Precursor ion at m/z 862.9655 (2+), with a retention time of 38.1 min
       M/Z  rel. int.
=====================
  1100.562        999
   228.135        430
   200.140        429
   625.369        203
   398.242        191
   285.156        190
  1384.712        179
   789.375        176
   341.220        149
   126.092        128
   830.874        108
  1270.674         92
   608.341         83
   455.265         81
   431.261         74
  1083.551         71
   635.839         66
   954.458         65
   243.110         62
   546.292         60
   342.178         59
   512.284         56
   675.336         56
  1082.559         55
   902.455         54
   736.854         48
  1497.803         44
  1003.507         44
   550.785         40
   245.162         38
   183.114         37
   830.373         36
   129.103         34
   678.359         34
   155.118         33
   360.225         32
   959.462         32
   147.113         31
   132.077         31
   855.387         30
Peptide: NIINK[Acetyl]PTINEDANVK, 99%
Modifications: acetylation on K5; Formula: C74H125N21O26; Protein: Kinesin-like protein KIF16B (KIF16B, Q96L93); Residues: 357-371; Organism: Homo sapiens; Measured neutral mass: 1723.916 Da; Order not fixed by the main ion series: N1-I2, N13-V14
Peak labels: 1100.562 y10, 228.135 b2, 200.140 a2, 625.369 b5, 398.242 internal INK[Acetyl], 285.156 internal NK[Acetyl], 1384.712 y12, 789.375 y7, 341.220 b3, 126.092 immonium K(ac)-NH3, 1270.674 y11, 608.341 b5-NH3, 455.265 b4, 431.261 y4, 635.839 y11++, 546.292 y5, 675.336 y6, 1082.559 y10-H2O, 902.455 y8, 1497.803 y13, 1003.507 y9, 550.785 y10++, 129.103 y1-H2O, 360.225 y3, 147.113 y1

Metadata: The sample comes from Homo sapiens. Cleavage enzyme: trypsin. Spectra were acquired by HCD fragmentation.